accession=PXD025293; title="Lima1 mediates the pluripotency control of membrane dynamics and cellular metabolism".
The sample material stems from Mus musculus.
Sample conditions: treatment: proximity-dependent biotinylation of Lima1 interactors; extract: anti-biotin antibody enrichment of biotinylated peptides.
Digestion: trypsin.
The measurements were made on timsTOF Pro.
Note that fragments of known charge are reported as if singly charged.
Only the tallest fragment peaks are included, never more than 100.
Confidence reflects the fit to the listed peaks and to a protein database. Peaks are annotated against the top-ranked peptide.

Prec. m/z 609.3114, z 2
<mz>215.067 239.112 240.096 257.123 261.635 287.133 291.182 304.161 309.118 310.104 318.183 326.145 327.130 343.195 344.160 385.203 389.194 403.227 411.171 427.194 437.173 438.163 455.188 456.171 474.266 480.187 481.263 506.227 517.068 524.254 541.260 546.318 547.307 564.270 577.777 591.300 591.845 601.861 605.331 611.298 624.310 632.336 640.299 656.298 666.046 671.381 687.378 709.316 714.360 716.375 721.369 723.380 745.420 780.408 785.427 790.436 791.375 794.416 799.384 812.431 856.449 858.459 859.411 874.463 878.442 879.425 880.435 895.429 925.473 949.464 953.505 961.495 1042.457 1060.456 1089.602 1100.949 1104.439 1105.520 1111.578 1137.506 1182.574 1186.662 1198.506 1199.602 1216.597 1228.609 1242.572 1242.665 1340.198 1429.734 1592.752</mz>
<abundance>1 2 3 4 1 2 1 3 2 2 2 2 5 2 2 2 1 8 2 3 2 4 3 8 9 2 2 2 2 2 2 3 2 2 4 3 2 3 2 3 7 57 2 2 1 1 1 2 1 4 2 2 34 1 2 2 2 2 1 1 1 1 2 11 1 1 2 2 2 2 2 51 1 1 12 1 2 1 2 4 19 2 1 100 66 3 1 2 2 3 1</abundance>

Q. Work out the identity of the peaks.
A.
- 239.112: b2-H2O
- 240.096: b2-NH3
- 257.123: b2
- 287.133: y2-NH3
- 304.161: y2
- 326.145: b3-H2O
- 327.130: b3-NH3
- 343.195: int(ISAA)
- 344.160: b3
- 403.227: y3
- 455.188: b4-H2O
- 456.171: b4-NH3
- 474.266: y4
- 632.336: y6
- 745.420: y7
- 856.449: y8-H2O
- 874.463: y8
- 961.495: y9

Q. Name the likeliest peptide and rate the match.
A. QQSEISAAVER
Estimated confidence: 99%
Other candidates: -